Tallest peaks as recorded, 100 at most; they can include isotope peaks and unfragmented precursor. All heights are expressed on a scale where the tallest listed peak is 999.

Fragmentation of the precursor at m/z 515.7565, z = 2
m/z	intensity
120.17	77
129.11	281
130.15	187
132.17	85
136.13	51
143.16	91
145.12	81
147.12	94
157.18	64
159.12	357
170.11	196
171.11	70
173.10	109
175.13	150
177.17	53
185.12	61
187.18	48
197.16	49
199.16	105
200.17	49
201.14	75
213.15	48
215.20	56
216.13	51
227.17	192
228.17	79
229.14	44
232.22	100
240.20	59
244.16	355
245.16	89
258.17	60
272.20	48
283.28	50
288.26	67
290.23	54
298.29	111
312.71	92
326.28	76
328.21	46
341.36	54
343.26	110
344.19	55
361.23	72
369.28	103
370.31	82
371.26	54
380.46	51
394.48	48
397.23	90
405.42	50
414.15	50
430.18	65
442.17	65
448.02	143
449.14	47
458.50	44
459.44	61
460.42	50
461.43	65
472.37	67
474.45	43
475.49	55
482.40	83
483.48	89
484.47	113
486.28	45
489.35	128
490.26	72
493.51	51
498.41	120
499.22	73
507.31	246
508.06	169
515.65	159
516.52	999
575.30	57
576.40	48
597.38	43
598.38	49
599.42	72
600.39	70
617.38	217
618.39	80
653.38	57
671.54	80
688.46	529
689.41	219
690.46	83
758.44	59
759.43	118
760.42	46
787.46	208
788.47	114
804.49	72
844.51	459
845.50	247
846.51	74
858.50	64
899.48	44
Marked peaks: 157.18 = y1-H2O; 175.13 = y1; 215.20 = y2-NH3; 232.22 = y2; 244.16 = b2; 343.26 = b3; 361.23 = y3; 489.35 = y4; 617.38 = y5; 618.39 = y5 isotope; 653.38 = b6-NH3; 688.46 = y6; 689.41 = y6 isotope; 787.46 = y7; 788.47 = y7 isotope; 844.51 = y8; 845.50 = y8 isotope
Sequence: WGVAQQEGR, 99%
Modified residues: none
Precursor error: -0.7 ppm
Matched intensity: 29%
Cleavages seen: 8 of 8
Species: Exaiptasia diaphana
Precursor neutral mass: 1029.498 Da
Order taken from the database: none

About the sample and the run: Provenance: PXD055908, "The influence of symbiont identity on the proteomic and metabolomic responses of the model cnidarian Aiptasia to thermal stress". Source species: Exaiptasia diaphana. Recorded for this sample: material: host tissue fraction (symbionts removed). Digestion was done with trypsin. Precursors were fragmented using HCD; instrument: Orbitrap Fusion Lumos. Fragments were measured at unit resolution, so match them within 0.5 m/z.